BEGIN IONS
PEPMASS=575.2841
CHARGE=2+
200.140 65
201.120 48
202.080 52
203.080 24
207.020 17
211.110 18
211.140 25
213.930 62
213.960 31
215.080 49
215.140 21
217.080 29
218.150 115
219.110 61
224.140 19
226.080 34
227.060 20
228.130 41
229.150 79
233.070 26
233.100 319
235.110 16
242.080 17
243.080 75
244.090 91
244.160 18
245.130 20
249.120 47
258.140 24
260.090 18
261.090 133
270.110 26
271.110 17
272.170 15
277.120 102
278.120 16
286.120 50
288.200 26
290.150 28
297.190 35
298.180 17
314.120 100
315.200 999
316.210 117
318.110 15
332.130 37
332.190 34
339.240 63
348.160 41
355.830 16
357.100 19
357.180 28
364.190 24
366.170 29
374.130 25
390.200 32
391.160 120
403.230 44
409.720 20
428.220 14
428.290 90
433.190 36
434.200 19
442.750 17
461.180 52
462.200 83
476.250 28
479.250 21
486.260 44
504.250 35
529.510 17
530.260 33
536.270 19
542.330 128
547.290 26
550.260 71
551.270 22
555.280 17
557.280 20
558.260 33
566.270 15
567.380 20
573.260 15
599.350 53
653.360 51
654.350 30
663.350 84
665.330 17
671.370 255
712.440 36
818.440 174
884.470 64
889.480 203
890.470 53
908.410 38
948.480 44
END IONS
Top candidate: EMAFENIPAK
Chance of being right: 99%
PTMs: none | Calculated mass: 1148.5536 Da | Precursor mass error: +0.0 ppm | Share of listed intensity explained: 57% | Cleavages seen: 7 of 9 | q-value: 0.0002 | From protein: Peroxisomal trans-2-enoyl-CoA reductase (Pecr, Q9WVK3) | Protein positions: 222-231 | Precursor neutral mass: 1148.554 Da
Ions assigned: 218.150 y2, 315.200 y3, 428.290 y4, 542.330 y5, 671.370 y6, 818.440 y7, 409.720 y7^2, 889.480 y8, 261.090 b2, 332.130 b3, 200.140 y2-H2O, 201.120 y2-NH3, 297.190 y3-H2O, 298.180 y3-NH3, 653.360 y6-H2O, 654.350 y6-NH3, 243.080 b2-H2O, 314.120 b3-H2O, 461.180 b4-H2O, 233.100 a2, 566.270 precursor-H2O^2, 277.120 int FE, 391.160 int FEN, 462.200 int AFEN

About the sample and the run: The sample was taken from Rattus norvegicus. The digestion used trypsin. What were the spectra measured on? Q Exactive HF-X.